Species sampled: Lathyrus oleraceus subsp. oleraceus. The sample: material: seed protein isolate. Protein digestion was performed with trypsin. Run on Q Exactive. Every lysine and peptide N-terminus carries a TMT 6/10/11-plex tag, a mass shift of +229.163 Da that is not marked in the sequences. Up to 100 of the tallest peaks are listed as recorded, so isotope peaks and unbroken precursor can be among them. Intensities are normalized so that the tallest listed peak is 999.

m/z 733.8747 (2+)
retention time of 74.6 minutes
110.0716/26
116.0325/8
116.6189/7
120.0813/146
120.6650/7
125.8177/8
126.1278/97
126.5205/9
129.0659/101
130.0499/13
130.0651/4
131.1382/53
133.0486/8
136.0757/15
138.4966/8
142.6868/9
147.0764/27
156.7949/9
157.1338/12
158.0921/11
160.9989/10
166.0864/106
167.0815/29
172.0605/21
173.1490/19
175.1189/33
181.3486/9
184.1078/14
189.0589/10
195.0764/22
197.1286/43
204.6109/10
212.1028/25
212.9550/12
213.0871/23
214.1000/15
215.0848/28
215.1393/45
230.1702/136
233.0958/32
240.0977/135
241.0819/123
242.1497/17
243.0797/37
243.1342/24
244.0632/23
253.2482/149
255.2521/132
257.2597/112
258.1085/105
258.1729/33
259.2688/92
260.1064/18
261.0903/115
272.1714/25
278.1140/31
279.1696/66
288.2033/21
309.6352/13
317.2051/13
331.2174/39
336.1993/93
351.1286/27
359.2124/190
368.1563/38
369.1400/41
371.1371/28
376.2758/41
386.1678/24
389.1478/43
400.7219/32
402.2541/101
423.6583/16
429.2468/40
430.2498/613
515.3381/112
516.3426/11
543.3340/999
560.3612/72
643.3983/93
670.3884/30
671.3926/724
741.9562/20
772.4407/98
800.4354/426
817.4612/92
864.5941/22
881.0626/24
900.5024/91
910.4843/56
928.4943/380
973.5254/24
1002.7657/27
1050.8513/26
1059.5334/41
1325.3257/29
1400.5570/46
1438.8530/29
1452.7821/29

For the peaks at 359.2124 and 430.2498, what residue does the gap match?
Peak-to-peak difference 71.0374; matches alanine (A), residue mass 71.0371.

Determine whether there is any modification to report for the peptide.
No, nothing to report.

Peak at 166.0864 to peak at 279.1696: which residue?
Gap of 113.0832 observed, consistent with residue mass 113.0841 for leucine or isoleucine (L/I).

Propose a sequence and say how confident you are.
EAIQEQMELF [firm]

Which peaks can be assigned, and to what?
y1 +F	166.0864
y2 +L	279.1696
b1 +E	359.2124
b2 +A	430.2498
b3 +I	543.3340
b4 +Q	671.3926
b5 +E	800.4354
b6 +Q	928.4943
b7 +M	1059.5334
b6-18	910.4843
a1	331.2174
a2	402.2541
a3	515.3381
a4	643.3983
a5	772.4407
a6	900.5024
internal-EL-28	215.1393
internal-ME-28	233.0958
internal-QE-18	240.0977
internal-IQ	242.1497
internal-ME-18	243.0797
internal-EL	243.1342
internal-QE	258.1085
internal-QM	260.1064
internal-ME	261.0903
internal-QEQ-18	368.1563
internal-EQM-18	371.1371
internal-QEQ	386.1678
internal-EQM	389.1478
immonium F	120.0813
cleaved tag	230.1702
reporter ion	126.1278
reporter ion	131.1382
a3 iso1	516.3426

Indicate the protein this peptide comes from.
ATP synthase subunit alpha, chloroplastic (atpA, P08215, Pisum sativum), residues 492 to 501 (other genes whose proteins hold it: 3).

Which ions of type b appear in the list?
b1, b2, b3, b4, b5, b6 and b7.

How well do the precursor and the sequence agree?
The calculated m/z comes out at 733.8736, for an error of +1.6 ppm.

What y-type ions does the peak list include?
y1 and y2.